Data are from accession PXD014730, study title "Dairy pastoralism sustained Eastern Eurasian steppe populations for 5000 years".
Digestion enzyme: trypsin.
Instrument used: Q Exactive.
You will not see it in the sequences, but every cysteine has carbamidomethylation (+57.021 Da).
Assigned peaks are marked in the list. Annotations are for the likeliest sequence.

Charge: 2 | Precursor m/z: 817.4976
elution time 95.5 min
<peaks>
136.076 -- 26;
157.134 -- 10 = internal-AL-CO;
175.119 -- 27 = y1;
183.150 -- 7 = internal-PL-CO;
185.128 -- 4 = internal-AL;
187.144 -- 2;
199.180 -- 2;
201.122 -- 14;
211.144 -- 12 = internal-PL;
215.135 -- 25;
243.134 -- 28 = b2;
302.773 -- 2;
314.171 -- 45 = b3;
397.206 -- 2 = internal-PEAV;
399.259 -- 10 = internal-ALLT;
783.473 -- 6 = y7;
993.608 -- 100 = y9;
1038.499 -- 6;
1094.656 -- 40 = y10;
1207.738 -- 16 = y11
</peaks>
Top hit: LEALLTPLPEAVVLR, 99%
Formula: C76H132N18O21; Intensity explained: 80%; Cleavages seen: 7 of 14; Measured neutral mass: 1632.981 Da; Order not shown by the fragments: L1-E2, P7-L8, P9-L14